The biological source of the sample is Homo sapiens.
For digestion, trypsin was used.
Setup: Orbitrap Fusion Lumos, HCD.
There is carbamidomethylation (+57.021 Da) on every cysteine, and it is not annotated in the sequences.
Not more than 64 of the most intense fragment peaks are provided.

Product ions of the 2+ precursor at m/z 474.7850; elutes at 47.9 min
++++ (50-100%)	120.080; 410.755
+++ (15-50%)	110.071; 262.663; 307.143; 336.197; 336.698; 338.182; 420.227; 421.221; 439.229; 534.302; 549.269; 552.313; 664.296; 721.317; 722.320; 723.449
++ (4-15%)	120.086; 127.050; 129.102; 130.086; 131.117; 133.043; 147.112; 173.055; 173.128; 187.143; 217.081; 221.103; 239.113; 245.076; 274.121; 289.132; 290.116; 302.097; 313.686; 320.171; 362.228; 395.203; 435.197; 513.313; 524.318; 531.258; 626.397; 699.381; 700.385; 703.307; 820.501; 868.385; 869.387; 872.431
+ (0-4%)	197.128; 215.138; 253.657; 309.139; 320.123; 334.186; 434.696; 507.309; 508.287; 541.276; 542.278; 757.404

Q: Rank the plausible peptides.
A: GAPPLQLPR, probability 98%

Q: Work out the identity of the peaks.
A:
  513.313 y4
  626.397 y5
  723.449 y6
  362.228 y6++
  820.501 y7
  410.755 y7++
Probably co-isolated: SLHTLFGDELCK [z=3] - y1 147.112, y2 307.143, b3 338.182, y3 420.227, b4 439.229, y4 549.269, b5 552.313, y5 664.296, b6 699.381, y6 721.317, y7 868.385